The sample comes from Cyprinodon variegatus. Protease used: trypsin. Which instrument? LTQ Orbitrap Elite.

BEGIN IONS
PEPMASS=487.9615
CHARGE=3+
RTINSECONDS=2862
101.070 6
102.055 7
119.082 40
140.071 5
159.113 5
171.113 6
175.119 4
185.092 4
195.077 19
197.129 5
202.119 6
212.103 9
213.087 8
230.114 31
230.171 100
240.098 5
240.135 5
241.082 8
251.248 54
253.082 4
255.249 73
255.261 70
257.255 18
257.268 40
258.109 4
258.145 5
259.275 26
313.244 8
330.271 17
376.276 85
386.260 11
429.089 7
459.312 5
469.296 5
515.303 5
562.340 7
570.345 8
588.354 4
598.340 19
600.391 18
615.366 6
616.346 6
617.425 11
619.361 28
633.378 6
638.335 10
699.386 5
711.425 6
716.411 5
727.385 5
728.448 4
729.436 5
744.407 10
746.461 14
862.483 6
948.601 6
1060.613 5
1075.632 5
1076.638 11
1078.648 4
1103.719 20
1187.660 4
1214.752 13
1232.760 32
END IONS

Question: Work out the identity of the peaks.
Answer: 376.276 y1 +K[+229.1629], 617.425 y3 +QI, 746.461 y4 +E, 1103.719 y5 +K[+229.1629], 1232.760 y6 +E, 230.114 b2 +TQ, 716.411 b4 +EK[+229.1629], 600.391 y3-NH3, 728.448 y4-H2O, 729.436 y4-NH3, 1214.752 y6-H2O, 212.103 b2-H2O, 213.087 b2-NH3, 699.386 b4-NH3, 202.119 a2, 598.340 int. EK[+229.1629]E-H2O, 615.366 int. QEK[+229.1629], 616.346 int. EK[+229.1629]E, 744.407 int. QEK[+229.1629]E, 101.070 imm Q, 102.055 imm E, 230.171 intact tag

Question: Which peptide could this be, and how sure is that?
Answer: TQEK[+229.1629]EQIK[+229.1629] [0.99]

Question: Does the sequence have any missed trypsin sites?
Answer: Total missed: 1 (after K4).